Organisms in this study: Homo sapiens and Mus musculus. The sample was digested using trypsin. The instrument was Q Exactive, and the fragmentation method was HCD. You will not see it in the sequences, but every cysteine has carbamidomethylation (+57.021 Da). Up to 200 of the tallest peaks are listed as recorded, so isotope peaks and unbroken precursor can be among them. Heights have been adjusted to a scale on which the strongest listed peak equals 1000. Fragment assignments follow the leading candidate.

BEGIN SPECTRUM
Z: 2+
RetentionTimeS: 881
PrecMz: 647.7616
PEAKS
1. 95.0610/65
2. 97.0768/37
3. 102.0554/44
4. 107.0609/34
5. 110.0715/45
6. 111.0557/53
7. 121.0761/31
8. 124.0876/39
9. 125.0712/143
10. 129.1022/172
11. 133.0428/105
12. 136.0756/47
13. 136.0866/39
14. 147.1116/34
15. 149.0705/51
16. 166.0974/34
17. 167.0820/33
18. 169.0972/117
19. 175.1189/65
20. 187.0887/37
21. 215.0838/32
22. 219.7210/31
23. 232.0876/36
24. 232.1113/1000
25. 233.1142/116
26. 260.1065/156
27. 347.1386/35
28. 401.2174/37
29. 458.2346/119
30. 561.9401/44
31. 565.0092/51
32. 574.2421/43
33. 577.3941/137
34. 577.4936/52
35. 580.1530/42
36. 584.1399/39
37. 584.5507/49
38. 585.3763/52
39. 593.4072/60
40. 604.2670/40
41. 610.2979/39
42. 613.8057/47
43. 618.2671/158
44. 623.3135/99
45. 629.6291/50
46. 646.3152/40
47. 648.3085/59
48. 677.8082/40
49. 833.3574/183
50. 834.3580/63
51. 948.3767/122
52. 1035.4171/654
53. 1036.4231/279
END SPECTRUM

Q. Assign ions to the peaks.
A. {"102.06": "Imm-E", "133.04": "a1", "175.12": "y1", "232.11": "a2", "233.11": "a2 iso1", "260.11": "b2", "347.14": "b3", "401.22": "y3", "458.23": "y4", "618.27": "y5", "833.36": "y7", "834.36": "y7 iso1", "948.38": "y8", "1035.42": "y9", "1036.42": "y9 iso1"}

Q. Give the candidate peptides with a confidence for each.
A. CVSDSQCGPER, 99%

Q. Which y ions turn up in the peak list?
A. y1, y3, y4, y5, y7, y8 and y9.

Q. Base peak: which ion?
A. It is a2 at m/z 232.1113: the first 2 residues (CV), charge 1+, minus CO.

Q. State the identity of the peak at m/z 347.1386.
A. m/z 347.1386, ion b3, the first 3 residues (CVS), charge 1+.